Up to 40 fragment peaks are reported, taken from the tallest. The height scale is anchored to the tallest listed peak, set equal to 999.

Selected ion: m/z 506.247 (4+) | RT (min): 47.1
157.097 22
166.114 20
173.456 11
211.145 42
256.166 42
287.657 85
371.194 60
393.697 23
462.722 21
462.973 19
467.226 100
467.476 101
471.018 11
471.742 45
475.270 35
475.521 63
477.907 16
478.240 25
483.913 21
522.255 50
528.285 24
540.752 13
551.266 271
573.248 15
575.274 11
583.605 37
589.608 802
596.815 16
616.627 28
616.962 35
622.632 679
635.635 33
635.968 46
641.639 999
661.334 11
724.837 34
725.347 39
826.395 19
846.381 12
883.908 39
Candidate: VGVDSDQEHLGVPDNERR
Confidence in the match: 0.99
Monoisotopic mass: 2020.9562 Da
Protein's organism: Mus musculus
Explained peaks:
y2 2+: 166.114
y4 2+: 287.657
y6 2+: 393.697
y8 2+: 471.742
y9 2+: 528.285
y10 2+: 596.815
y11 2+: 661.334
y12 3+: 483.913
y13 3+: 522.255
y14 2+: 826.395
y14 3+: 551.266
y15 2+: 883.908
y15 3+: 589.608
y16 3+: 622.632
y16 4+: 467.226
y17 3+: 641.639
b2: 157.097
b3: 256.166
b4: 371.194
b6: 573.248
b10 2+: 540.752
b14 2+: 724.837
b16 2+: 846.381
b17 3+: 616.627
y16 4+ M+1: 467.476
b17 3+ M+1: 616.962

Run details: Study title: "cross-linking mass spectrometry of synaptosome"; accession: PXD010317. Sample organism: Mus musculus. Sample details: run type: fraction series; strain: C57BL/6; material: cerebellum; extract: synaptosome fraction; treatment: DSSO cross-linking; fraction: SCX fraction 17. Cleaved with trypsin. Spectra from LTQ Orbitrap Elite, fragmentation method CID.